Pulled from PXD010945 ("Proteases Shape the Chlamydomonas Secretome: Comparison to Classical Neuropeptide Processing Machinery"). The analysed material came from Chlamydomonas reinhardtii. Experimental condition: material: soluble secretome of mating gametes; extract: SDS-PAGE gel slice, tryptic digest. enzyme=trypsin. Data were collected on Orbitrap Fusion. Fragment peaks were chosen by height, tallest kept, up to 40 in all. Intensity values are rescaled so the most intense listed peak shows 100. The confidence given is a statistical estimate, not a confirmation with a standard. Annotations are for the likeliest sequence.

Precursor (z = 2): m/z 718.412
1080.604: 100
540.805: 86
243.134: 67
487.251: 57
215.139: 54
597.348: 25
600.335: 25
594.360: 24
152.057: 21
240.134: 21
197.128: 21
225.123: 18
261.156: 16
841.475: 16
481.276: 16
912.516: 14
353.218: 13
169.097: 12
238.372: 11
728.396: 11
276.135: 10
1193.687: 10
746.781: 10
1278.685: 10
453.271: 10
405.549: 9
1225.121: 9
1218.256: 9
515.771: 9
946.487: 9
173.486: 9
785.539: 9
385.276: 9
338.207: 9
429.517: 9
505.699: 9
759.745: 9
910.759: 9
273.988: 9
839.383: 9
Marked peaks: 261.156 [y2]; 487.251 [y4]; 600.335 [y5]; 728.396 [y6]; 841.475 [y7]; 912.516 [y8]; 1080.604 [y10]; 540.805 [y10++]; 1193.687 [y11]; 597.348 [y11++]; 243.134 [b2]; 453.271 [b4]; 225.123 [b2-H2O]; 338.207 [b3-H2O]; 215.139 [a2]; 169.097 [PA internal]; 240.134 [PAA internal]; 353.218 [LPAA internal]; 481.276 [PAALQ internal]; 594.360 [PAALQL internal]
ID: ELLPAALQLPENK
Chance of being right: 0.99
Chemical formula: C65H110N16O20 | Calculated mass: 1434.8082 Da | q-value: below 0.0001 | Protein's organism: Chlamydomonas reinhardtii | Order not fixed by the main ion series: E1-L2, P10-E11, N12-K13